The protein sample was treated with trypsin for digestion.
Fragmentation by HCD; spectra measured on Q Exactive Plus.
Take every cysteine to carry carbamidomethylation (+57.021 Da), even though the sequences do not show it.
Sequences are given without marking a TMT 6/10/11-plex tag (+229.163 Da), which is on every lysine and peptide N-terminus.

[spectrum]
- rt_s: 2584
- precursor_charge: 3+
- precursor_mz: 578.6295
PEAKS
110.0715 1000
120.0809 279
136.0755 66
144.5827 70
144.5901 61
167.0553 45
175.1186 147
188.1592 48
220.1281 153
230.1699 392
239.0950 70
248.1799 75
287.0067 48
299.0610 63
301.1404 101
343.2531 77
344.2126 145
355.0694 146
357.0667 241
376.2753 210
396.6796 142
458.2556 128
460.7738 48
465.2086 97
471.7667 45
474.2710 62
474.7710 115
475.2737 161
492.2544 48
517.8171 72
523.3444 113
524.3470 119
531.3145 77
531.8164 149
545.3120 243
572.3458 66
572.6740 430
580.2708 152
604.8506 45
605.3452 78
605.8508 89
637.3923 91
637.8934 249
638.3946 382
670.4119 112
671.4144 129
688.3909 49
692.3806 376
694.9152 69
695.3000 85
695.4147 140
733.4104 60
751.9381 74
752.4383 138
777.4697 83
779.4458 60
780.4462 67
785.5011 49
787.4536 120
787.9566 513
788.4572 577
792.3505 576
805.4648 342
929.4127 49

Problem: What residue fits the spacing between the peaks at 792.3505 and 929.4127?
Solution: Observed difference: 137.0622. Matching residue: histidine (H). Residue mass: 137.0589.

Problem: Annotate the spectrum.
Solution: y1 at 175.1186, y4 at 580.2708, y5 at 695.3000, y6 at 792.3505, y6^2 at 396.6796, y7 at 929.4127, y7^2 at 465.2086, b1 at 343.2531, b3 at 545.3120, b4 at 692.3806, b5 at 805.4648, b6^2 at 471.7667, b5-H2O at 787.4536, a5 at 777.4697, imm. H at 110.0715, imm. F at 120.0809, whole tag at 230.1699

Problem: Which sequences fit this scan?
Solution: LSDFIHPDEFER (very high, 99%)

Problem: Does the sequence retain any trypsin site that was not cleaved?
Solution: Missed sites: 0.

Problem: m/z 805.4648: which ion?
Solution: The peak at m/z 805.4648 is assigned to b5, which represents the first 5 residues (LSDFI), charge 1+.

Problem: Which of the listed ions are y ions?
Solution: y1, y4, y5, y6 and y7.